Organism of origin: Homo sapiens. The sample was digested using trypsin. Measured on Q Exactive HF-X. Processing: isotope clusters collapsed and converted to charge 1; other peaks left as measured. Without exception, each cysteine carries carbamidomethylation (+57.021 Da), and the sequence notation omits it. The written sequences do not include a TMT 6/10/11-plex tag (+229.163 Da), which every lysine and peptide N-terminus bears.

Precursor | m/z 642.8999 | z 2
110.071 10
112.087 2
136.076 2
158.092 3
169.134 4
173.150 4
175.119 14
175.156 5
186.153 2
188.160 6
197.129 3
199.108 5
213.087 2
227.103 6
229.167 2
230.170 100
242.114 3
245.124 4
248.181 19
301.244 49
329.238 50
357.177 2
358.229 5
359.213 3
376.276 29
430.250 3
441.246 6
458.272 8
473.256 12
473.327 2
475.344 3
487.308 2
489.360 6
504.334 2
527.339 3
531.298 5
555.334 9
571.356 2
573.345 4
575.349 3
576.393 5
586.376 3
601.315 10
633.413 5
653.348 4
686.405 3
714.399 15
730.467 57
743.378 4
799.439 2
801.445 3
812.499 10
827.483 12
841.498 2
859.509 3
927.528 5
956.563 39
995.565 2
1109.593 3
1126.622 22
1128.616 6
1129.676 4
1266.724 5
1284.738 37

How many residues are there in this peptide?
Length: 8 residues.

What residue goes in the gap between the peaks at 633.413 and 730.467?
It works out to 97.054, which fits proline (P) (residue mass 97.053).

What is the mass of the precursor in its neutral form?
That works out to 1283.785 Da: (m/z − 1.00728) × 2.

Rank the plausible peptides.
VPEPGSIK
Assignment confidence: very strong

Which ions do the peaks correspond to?
intact tag = 230.170; internal PGS = 242.114; a1 = 301.244; b1 = 329.238; y1 = 376.276; y2 = 489.360; a3 = 527.339; b3 = 555.334; y3 = 576.393; y4 = 633.413; y5 = 730.467; y6-H2O = 841.498; y6 = 859.509; y7 = 956.563

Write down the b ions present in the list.
b1 and b3.

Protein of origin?
Small proline-rich protein 3 (SPRR3, Q9UBC9), residues 109 to 116.